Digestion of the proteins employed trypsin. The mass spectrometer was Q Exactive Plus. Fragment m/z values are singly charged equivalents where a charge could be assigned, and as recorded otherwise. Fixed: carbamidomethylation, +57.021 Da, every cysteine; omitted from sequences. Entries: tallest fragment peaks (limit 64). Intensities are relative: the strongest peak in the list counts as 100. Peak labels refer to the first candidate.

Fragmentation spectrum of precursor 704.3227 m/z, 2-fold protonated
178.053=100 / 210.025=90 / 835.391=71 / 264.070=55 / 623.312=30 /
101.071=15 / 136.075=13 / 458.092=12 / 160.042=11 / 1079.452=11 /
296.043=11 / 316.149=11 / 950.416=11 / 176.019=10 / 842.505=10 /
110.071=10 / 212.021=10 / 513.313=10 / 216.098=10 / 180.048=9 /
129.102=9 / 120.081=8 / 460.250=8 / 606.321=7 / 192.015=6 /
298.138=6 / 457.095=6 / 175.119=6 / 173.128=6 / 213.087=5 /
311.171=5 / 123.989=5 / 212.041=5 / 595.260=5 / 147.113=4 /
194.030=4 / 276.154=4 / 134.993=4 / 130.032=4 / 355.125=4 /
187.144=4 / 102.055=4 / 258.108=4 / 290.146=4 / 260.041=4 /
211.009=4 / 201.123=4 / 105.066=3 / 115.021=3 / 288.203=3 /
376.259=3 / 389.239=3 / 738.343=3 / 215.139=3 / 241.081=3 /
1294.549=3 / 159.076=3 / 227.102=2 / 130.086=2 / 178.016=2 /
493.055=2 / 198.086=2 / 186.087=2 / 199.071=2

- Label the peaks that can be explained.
  y2 +RD 290.146, y4 +GI 460.250, y5 +Y 623.312, y6 +D 738.343, y7 +P 835.391, y8 +D 950.416, y9 +E 1079.452, y11 +SQ 1294.549, b2 +LS 201.123, y10-H2O 2+ 595.260, b3-H2O 311.171, a2 173.128, imm(Q) 101.071, imm(E) 102.055, imm(Y) 136.075

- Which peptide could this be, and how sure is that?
  LSQEDPDYGIRD
Confidence: 99%

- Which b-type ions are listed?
  b2.

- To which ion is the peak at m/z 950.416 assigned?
  Assignment for m/z 950.416: y8, i.e. the last 8 residues (DPDYGIRD), charge 1+.

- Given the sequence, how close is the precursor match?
  The calculated m/z is 704.3230, so the error is -0.4 ppm.